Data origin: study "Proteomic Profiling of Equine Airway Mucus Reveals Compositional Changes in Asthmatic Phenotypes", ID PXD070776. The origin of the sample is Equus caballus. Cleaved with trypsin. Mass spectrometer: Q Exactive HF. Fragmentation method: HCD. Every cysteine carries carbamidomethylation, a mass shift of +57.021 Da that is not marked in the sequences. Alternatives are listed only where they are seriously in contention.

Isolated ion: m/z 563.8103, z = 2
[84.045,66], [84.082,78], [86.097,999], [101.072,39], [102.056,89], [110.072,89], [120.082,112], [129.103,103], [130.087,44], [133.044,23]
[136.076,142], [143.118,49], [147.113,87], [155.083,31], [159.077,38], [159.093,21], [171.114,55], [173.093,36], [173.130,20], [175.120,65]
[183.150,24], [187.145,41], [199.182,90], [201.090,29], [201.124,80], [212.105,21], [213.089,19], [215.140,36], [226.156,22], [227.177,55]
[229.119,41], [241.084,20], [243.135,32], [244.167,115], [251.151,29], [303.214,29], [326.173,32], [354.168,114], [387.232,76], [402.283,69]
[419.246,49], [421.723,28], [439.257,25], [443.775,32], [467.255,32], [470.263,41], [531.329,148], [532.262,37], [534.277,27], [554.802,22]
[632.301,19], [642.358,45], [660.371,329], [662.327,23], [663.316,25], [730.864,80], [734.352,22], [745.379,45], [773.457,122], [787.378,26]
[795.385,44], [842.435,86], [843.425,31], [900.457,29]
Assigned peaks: {"y1 +K": 147.113, "y2 +R": 303.214, "y3 +V": 402.283, "y4 +E": 531.329, "y5 +E": 660.371, "y6 +L": 773.457, "y6(2+)": 387.232, "y7(2+) +L": 443.775, "b2 +[-17.0265]-QE": 241.084, "b3 +L": 354.168, "b4 +L": 467.255, "y1-H2O": 129.103, "y1-NH3": 130.087, "y5-H2O": 642.358, "a1": 84.045, "a2": 213.089, "a3": 326.173, "a4": 439.257, "precursor-H2O(2+)": 554.802, "internal LL-CO": 199.182, "internal EV-CO": 201.124, "internal EL-CO": 215.140, "internal LL": 227.177, "internal EV": 229.119, "internal EL": 243.135, "imm K-NH3": 84.082, "imm L/I": 86.097, "imm Q": 101.072, "imm E": 102.056}
Match: [-17.0265]-QELLEEVRK
ID confidence: 0.99
Formula: C49H83N13O17; Calculated monoisotopic mass: 1125.6030 Da; Share of listed intensity explained: 65%; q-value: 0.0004; Protein's organism: Equus caballus; Stretches of unproven order: Q1-E2